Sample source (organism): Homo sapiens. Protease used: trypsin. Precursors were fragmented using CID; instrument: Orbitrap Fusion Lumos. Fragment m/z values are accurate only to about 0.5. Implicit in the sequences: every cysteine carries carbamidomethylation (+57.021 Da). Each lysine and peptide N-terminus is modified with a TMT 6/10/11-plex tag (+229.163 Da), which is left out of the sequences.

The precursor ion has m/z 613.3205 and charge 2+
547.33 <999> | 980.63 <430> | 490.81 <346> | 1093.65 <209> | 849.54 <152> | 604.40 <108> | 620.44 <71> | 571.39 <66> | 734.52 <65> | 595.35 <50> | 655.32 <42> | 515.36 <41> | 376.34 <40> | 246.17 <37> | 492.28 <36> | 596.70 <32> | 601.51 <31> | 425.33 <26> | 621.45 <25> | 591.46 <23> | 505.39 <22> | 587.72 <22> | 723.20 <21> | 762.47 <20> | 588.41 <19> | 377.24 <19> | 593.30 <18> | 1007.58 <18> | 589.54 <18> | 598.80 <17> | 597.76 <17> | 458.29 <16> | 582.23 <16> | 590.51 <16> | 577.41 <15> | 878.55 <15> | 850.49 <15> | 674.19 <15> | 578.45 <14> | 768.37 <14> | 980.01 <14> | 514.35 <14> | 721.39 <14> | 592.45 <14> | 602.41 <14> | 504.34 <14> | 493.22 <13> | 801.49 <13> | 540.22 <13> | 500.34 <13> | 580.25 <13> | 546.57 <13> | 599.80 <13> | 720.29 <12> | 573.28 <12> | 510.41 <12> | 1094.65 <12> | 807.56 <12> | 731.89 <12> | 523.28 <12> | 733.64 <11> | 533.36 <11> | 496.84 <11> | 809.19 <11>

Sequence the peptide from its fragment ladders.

Precursor m/z = 613.3205, charge = 2+, neutral mass = 1224.626 Da.

Start at 19.018 (water plus a proton) and follow the y series from the C-terminus:
y2 246.17: +227.15 = a gap that could be A + R, or L/I + N, or Q + V
y4 492.28: +246.11 = a gap that could be D + M, or F + V, or M(+15.99) + V
y5 655.32: +163.04 = Y
Intact peptide (MH+) less the final y ion: 570.31 = a gap, left open

b-ion series, N-terminus onward, starting at 1.007 (a proton):
b 571.39: +570.38 = a gap, left open
b 734.52: +163.13 = Y
b 849.54: +115.02 = D
b 980.63: +131.09 = M
b 1093.65: +113.02 = L/I
Last b ion to MH+ minus water: 113.97 = N

Partial sequence: [570.38]YDMLN. Mass does not tell L from I, so L stands for either.

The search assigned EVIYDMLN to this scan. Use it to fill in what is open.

The gap of 570.38 is (tmt)-EVI, calculated 570.358.
The peptide's calculated mass is 1224.626 Da.

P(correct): 99%
Explained peaks:
- 246.17: y2
- 492.28: y4
- 493.22: y4 isotope
- 571.39: b3
- 604.40: prec-H2O++
- 655.32: y5
- 734.52: b4
- 849.54: b5
- 980.63: b6
- 1093.65: b7
- 1094.65: b7 isotope